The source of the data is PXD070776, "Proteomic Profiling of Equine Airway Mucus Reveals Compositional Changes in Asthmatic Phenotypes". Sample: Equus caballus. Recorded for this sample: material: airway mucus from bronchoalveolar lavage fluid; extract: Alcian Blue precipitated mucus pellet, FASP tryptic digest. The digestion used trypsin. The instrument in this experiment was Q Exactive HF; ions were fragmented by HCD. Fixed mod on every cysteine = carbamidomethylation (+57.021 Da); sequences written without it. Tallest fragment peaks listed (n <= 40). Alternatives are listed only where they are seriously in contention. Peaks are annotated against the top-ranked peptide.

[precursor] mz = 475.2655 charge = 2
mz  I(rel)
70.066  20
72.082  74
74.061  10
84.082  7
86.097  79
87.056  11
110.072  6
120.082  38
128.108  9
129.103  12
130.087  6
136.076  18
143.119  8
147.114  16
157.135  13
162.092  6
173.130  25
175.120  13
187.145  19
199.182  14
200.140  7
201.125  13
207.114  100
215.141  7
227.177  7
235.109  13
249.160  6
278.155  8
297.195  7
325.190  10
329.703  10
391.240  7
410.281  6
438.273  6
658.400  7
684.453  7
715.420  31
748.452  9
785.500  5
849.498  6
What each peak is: 147.11: y1 +K; 278.16: y2 +M; 391.24: y3 +I; 658.40: y6 +PAV; 329.70: y6++; 715.42: y7 +G; 235.11: b2 +SF; 129.10: y1-H2O; 130.09: y1-NH3; 207.11: a2; 325.19: internal GPAV; 70.07: imm. P; 72.08: imm. V; 84.08: imm. K-NH3; 86.10: imm. L/I; 120.08: imm. F
Top hit: SFGPAVIMK
Probability correct: 0.99
Modified residues: none
Chemical formula: C44H72N10O11S
Precursor error: +6.5 ppm
Backbone bonds with an ion: 5 of 8
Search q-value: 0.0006
From protein: Aquaporin-5 (AQP5, F6TXT9)
Neutral mass: 948.516 Da
Residues whose order the peaks leave open: S1-F2, P4-V6